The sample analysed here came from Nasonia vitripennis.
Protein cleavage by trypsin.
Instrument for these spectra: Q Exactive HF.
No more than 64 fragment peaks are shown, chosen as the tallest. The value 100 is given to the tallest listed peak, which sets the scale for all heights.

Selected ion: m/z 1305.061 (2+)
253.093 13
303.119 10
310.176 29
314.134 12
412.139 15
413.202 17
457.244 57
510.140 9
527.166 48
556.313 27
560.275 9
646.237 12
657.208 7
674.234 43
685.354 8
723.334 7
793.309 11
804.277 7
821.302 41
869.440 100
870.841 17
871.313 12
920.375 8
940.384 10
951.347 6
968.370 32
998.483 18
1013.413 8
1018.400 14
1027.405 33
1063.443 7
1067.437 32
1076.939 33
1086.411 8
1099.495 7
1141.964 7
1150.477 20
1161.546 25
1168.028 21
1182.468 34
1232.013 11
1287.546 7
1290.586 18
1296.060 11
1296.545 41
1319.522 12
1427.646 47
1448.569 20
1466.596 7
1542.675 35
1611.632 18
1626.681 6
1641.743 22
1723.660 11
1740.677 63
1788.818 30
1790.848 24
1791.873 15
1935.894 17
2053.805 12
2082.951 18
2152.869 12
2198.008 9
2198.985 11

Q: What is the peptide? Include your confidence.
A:
1. NC[Carbamidomethyl]HDFFFVDHEYEPSEVFYK 0.99

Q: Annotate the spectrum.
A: y2 = 310.176, y3 = 457.244, y4 = 556.313, y5 = 685.354, y7 = 869.440, y8 = 998.483, y9 = 1161.546, y10 = 1290.586, y11 = 1427.646, y12 = 1542.675, y13 = 1641.743, y14 = 1788.818, y15 = 1935.894, y16 = 2082.951, y17²⁺ = 1099.495, y18²⁺ = 1168.028, b3 = 412.139, b4 = 527.166, b5 = 674.234, b6 = 821.302, b7 = 968.370, b8 = 1067.437, b9 = 1182.468, b10 = 1319.522, b11 = 1448.569, b12 = 1611.632, b13 = 1740.677, b13²⁺ = 870.841, b16 = 2053.805, b16²⁺ = 1027.405, b17 = 2152.869, b17²⁺ = 1076.939, b18²⁺ = 1150.477, b19²⁺ = 1232.013, b4-NH3 = 510.140, b5-NH3 = 657.208, b6-NH3 = 804.277, b7-NH3 = 951.347, b13-NH3 = 1723.660, b16-H2O²⁺ = 1018.400, b18-NH3²⁺ = 1141.964, a5 = 646.237, a6 = 793.309, a7 = 940.384, p-H2O²⁺ = 1296.060, p-NH3²⁺ = 1296.545, internal-HD = 253.093, internal-EPS = 314.134, internal-PSEV = 413.202, internal-PSEVF = 560.275, internal-PSEVFY = 723.334